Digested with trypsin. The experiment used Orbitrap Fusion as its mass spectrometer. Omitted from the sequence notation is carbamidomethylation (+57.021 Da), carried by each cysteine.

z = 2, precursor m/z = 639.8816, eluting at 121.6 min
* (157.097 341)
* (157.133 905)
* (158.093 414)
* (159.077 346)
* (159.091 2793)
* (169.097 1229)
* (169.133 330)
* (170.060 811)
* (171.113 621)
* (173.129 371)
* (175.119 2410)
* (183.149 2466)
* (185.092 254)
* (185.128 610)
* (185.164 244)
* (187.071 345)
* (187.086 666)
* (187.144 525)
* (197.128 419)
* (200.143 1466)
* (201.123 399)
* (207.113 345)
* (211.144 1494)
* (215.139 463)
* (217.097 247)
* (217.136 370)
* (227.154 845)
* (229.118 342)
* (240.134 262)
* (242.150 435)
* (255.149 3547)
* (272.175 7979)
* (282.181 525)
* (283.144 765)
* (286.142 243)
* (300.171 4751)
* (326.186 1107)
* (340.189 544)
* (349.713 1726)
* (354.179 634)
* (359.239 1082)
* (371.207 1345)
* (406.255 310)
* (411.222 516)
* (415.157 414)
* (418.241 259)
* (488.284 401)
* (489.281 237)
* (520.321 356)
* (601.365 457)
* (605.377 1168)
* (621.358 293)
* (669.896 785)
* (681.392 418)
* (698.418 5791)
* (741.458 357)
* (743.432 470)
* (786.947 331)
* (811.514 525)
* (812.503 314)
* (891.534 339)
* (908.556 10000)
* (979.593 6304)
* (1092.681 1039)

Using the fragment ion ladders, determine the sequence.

The neutral mass is 1277.749 Da for the 2+ precursor at m/z 639.8816.

The y-ion series, read from the C-terminus, with a start of 19.018 (water plus a proton):
y1 175.119: +156.101 = R
y3 359.239: +184.120 = a gap, perhaps A + L/I
y4 488.284: +129.045 = E
y5 601.365: +113.081 = L/I
y6 698.418: +97.053 = P
y8 908.556: +210.138 = a gap, perhaps L/I + P
y9 979.593: +71.037 = A
y10 1092.681: +113.088 = L/I
From the last y ion to the intact peptide (MH+): 186.07 = W

b ladder as read from the N-terminus, with a proton (1.007) as the base:
b2 300.171: +299.164 = a gap, perhaps L/I + W
b3 371.207: +71.036 = A

Result: WLA<gap 210.138>PLE<gap 184.120>R, incomplete where a mass is shown. Each L may be isoleucine.

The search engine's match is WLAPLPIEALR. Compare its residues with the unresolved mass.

PL accounts for the 210.138 gap (calc. 210.137).
AL accounts for the 184.120 gap (calc. 184.121).
Its calculated mass is 1277.750 Da, and the precursor gives 1277.749.

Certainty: confident
Assigned peaks: internal LA-CO 157.133 | y1-NH3+ 158.093 | immonium W 159.091 | internal AP 169.097 | y1+ 175.119 | internal PL-CO 183.149 | internal LA 185.128 | internal PL 211.144 | a2+ 272.175 | internal LAP 282.181 | b2+ 300.171 | internal PIE 340.189 | y6++ 349.713 | y3+ 359.239 | b3+ 371.207 | y7++ 406.255 | internal PIEA 411.222 | y4+ 488.284 | y5+ 601.365 | internal PLPIEA 621.358 | y6-NH3+ 681.392 | y6+ 698.418 | y8-NH3+ 891.534 | y8+ 908.556 | y9+ 979.593 | y10+ 1092.681